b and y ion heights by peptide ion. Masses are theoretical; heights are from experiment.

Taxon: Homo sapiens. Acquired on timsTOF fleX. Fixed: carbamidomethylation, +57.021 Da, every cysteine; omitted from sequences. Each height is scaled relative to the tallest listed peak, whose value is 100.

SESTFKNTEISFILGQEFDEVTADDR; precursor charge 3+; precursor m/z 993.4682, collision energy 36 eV
<peaks>
x 805.369 rel 29 assignment y7
x 827.920 rel 90 assignment b15 2+
x 877.915 rel 81 assignment y15 2+
x 891.949 rel 67 assignment b16 2+
x 920.396 rel 62 assignment y8
x 921.431 rel 53 assignment y16 2+
x 956.470 rel 100 assignment b17 2+
x 1024.458 rel 76 assignment b9
x 1030.005 rel 60 assignment b18 2+
x 1067.464 rel 31 assignment y9
x 1087.518 rel 35 assignment b19 2+
x 1152.039 rel 77 assignment b20 2+
x 1196.507 rel 28 assignment y10
x 1381.661 rel 49 assignment y24 2+
</peaks>

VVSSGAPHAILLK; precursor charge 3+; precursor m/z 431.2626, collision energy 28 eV
<peaks>
x 791.514 rel 42 assignment y7
x 806.416 rel 33 assignment b9
x 862.551 rel 58 assignment y8
x 919.500 rel 24 assignment b10
x 919.572 rel 30 assignment y9
x 1006.604 rel 100 assignment y10
x 1093.636 rel 11 assignment y11
</peaks>

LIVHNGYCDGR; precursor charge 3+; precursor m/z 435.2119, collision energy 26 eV
<peaks>
x 507.198 rel 100 assignment y4
x 670.261 rel 77 assignment y5
x 727.283 rel 54 assignment y6
x 841.326 rel 59 assignment y7
x 978.385 rel 69 assignment y8
</peaks>

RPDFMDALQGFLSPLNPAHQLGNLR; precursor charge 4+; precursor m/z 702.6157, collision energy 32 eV
<peaks>
x 833.361 rel 60 assignment b7
x 838.965 rel 58 assignment y15 2+
x 931.505 rel 79 assignment y17 2+
x 946.445 rel 100 assignment b8
x 1005.559 rel 79 assignment y9
x 1074.504 rel 45 assignment b9
x 1119.602 rel 50 assignment y10
x 1131.525 rel 55 assignment b10
</peaks>

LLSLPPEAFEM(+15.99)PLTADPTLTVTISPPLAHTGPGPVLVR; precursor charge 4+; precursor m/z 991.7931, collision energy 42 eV
<peaks>
x 705.914 rel 64 assignment y14 2+
x 794.488 rel 27 assignment y8
x 805.972 rel 31 assignment y16 2+
x 856.496 rel 43 assignment y17 2+
x 895.536 rel 41 assignment y9
x 906.031 rel 63 assignment y18 2+
x 956.554 rel 100 assignment y19 2+
x 968.545 rel 53 assignment b9
x 1013.096 rel 66 assignment y20 2+
x 1032.595 rel 24 assignment y10
x 1063.620 rel 44 assignment y21 2+
x 1097.588 rel 11 assignment b10
x 1103.632 rel 29 assignment y11
x 1112.147 rel 58 assignment y22 2+
x 1205.179 rel 75 assignment y24 2+
x 1255.703 rel 60 assignment y25 2+
</peaks>

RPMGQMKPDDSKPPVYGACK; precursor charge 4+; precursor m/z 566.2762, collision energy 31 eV
<peaks>
x 829.417 rel 19 assignment b7
x 891.439 rel 38 assignment y8
x 942.958 rel 79 assignment b17 2+
x 978.477 rel 100 assignment b18 2+
x 1019.534 rel 25 assignment y9
x 1041.497 rel 28 assignment b9
</peaks>

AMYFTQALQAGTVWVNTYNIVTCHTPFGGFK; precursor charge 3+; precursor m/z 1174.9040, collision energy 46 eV
<peaks>
x 813.360 rel 82 assignment b7
x 871.422 rel 59 assignment y15 2+
x 926.444 rel 54 assignment b8
x 1054.503 rel 64 assignment b9
x 1071.017 rel 100 assignment y18 2+
</peaks>

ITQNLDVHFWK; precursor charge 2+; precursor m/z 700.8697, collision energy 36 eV
<peaks>
x 831.415 rel 16 assignment y6
x 921.479 rel 100 assignment b8
x 944.499 rel 95 assignment y7
x 1058.542 rel 53 assignment y8
x 1068.547 rel 55 assignment b9
x 1186.600 rel 79 assignment y9
</peaks>

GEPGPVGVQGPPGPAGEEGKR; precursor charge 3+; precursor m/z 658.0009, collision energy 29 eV
<peaks>
x 821.415 rel 55 assignment b9
x 844.939 rel 38 assignment y18 2+
x 893.466 rel 27 assignment y19 2+
x 900.453 rel 11 assignment y9
x 997.506 rel 100 assignment y10
x 1129.564 rel 27 assignment b13
x 1279.639 rel 36 assignment y13
</peaks>

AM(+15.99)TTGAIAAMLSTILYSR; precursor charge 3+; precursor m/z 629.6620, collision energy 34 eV
<peaks>
x 577.816 rel 100 assignment y10 2+
x 804.392 rel 32 assignment b9
x 839.462 rel 16 assignment y7
x 935.432 rel 37 assignment b10
x 952.546 rel 18 assignment y8
x 1048.517 rel 76 assignment b11
x 1083.587 rel 76 assignment y9
x 1154.624 rel 47 assignment y10
</peaks>